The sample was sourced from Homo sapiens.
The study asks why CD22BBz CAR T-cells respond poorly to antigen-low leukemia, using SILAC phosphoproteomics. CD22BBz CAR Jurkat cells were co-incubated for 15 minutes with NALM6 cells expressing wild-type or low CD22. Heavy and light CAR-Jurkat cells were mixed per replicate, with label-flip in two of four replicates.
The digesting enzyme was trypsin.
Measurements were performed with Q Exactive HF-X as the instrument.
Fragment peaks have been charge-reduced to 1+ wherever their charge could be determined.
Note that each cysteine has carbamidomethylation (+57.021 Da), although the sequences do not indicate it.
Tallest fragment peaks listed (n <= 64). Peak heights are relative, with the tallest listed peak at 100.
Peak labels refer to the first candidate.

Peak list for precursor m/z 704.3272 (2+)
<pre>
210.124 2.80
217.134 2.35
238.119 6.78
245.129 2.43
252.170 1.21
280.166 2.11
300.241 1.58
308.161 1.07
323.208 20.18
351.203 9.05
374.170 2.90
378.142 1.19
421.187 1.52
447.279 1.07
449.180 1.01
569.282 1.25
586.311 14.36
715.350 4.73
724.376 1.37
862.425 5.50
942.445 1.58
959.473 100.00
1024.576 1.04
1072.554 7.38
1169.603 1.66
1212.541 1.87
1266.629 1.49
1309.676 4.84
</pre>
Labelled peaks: y4 at 586.311; y5 +E at 715.350; y6 +F at 862.425; y7 +P at 959.473; y8 +L at 1072.554; y9 +P at 1169.603; b4 at 449.180; y4-NH3 at 569.282; y7-NH3 at 942.445; b3-H3PO4 at 238.119; b4-H3PO4 at 351.203; b7-H3PO4 at 724.376; a4 at 421.187; int. PF-CO at 217.134; int. PF at 245.129; int. PFE at 374.170; int. S(ph)PL at 378.142
Suggested sequence: AS(ph)PLPFEPWQR (confidence 99%)
Modifications: phosphorylation on S2; Chemical formula: C63H91N16O19P; Calculated monoisotopic mass: 1406.6384 Da; Precursor mass error: +1.0 ppm; Bond coverage: 6 of 10; Measured neutral mass: 1406.640 Da; Residues the ladder does not order: A1-S2, P8-R11